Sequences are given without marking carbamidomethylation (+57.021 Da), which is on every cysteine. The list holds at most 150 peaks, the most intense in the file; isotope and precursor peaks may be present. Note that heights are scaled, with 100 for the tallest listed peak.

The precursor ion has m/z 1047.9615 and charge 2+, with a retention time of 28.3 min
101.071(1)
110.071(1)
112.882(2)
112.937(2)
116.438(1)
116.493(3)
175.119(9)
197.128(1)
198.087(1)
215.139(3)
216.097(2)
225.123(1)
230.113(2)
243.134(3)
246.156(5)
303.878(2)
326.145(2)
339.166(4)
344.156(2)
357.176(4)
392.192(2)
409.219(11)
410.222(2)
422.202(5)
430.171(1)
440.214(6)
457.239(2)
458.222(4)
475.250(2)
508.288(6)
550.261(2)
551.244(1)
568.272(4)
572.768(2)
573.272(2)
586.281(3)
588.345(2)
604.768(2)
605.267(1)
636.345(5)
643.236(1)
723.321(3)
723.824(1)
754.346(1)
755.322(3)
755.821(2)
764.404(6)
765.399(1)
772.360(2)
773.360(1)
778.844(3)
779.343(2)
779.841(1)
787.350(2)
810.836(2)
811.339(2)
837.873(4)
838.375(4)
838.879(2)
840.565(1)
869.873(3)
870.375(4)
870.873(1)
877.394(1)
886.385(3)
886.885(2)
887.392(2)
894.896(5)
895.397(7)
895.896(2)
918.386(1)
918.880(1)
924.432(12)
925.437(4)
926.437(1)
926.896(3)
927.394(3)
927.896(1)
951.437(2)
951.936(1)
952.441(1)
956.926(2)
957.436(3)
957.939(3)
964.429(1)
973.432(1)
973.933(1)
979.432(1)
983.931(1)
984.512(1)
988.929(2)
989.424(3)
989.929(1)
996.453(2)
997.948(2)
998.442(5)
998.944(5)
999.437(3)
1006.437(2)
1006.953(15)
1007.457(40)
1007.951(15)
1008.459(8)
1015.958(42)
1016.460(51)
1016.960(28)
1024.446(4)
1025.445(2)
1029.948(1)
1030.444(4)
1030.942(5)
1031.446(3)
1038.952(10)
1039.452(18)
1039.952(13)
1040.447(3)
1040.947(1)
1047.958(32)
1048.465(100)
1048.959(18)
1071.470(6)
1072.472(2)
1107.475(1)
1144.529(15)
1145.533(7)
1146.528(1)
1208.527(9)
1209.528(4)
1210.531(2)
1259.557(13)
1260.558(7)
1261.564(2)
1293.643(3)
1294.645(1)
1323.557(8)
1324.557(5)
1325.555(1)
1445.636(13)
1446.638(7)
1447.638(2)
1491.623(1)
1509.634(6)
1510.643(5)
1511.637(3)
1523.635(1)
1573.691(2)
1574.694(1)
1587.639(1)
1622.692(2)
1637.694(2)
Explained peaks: 175.119 y1; 246.156 y2; 409.219 y3; 508.288 y4; 636.345 y5; 764.404 y6; 924.432 y7; 1071.470 y8; 1208.527 y9; 604.768 y9^2; 1323.557 y10; 1509.634 y11; 755.322 y11^2; 1637.694 y12; 869.873 y13^2; 926.896 y14^2; 243.134 b2; 357.176 b3; 458.222 b4; 586.281 b5; 772.360 b6; 1024.446 b8; 1587.639 b12; 392.192 y3-NH3; 1144.529 y9-CH4SO; 572.768 y9-CH4SO^2; 1259.557 y10-CH4SO; 1445.636 y11-CH4SO; 1491.623 y11-H2O; 723.321 y11-CH4SO^2; 1573.691 y12-CH4SO; 810.836 y12-NH3^2; 837.873 y13-CH4SO^2; 894.896 y14-CH4SO^2; 918.386 y14-NH3^2; 225.123 b2-H2O; 339.166 b3-H2O; 440.214 b4-H2O; 568.272 b5-H2O; 754.346 b6-H2O; 1006.437 b8-H2O; 1523.635 b12-CH4SO; 1622.692 b13-CH4SO; 215.139 a2; 996.453 a8; 1015.958 precursor-CH4SO^2; 1038.952 precursor-H2O^2; 1039.452 precursor-NH3^2; 1047.958 precursor^2; 198.087 int(NT-H2O); 216.097 int(NT); 230.113 int(TQ); 326.145 int(NTQ-H2O); 344.156 int(NTQ); 430.171 int(QWD); 457.239 int(LNTQ); 101.071 immonium Q; 110.071 immonium H; 410.222 y3+i; 573.272 y9-CH4SO^2+i; 605.267 y9^2+i; 723.824 y11-CH4SO^2+i; 755.821 y11^2+i; 773.360 b6+i; 811.339 y12-NH3^2+i; 838.375 y13-CH4SO^2+i; 838.879 y13-CH4SO^2+2i; 870.375 y13^2+i; 870.873 y13^2+2i; 895.397 y14-CH4SO^2+i; 895.896 y14-CH4SO^2+2i; 918.880 y14-NH3^2+i; 925.437 y7+i; 926.437 y7+2i; 927.394 y14^2+i; 927.896 y14^2+2i; 1016.460 precursor-CH4SO^2+i; 1016.960 precursor-CH4SO^2+2i; 1025.445 b8+i; 1039.952 precursor-NH3^2+i; 1040.447 precursor-NH3^2+2i; 1040.947 precursor-NH3^2+3i; 1072.472 y8+i; 1145.533 y9-CH4SO+i; 1146.528 y9-CH4SO+2i; 1209.528 y9+i; 1210.531 y9+2i; 1260.558 y10-CH4SO+i; 1261.564 y10-CH4SO+2i; 1324.557 y10+i; 1325.555 y10+2i; 1446.638 y11-CH4SO+i; 1447.638 y11-CH4SO+2i; 1510.643 y11+i; 1511.637 y11+2i; 1574.694 y12-CH4SO+i
Best match: ELNTQWDHM(ox)CQQVYAR
Confidence in the match: very high
PTMs: oxidation on M9
Chemical formula: C88H131N27O29S2
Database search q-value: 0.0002
Species: Homo sapiens
Order taken from the database: E1-L2

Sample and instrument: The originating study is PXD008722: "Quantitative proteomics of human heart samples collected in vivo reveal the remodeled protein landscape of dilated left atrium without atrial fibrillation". Sample source (organism): Homo sapiens. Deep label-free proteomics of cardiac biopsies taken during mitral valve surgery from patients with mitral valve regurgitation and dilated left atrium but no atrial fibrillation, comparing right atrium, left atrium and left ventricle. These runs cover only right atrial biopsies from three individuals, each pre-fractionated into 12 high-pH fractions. Recorded for this sample: material: right atrium biopsy; clinical group: mitral valve regurgitation; fraction: 6. Protease for the digest: trypsin. Which instrument and fragmentation? Q Exactive and HCD.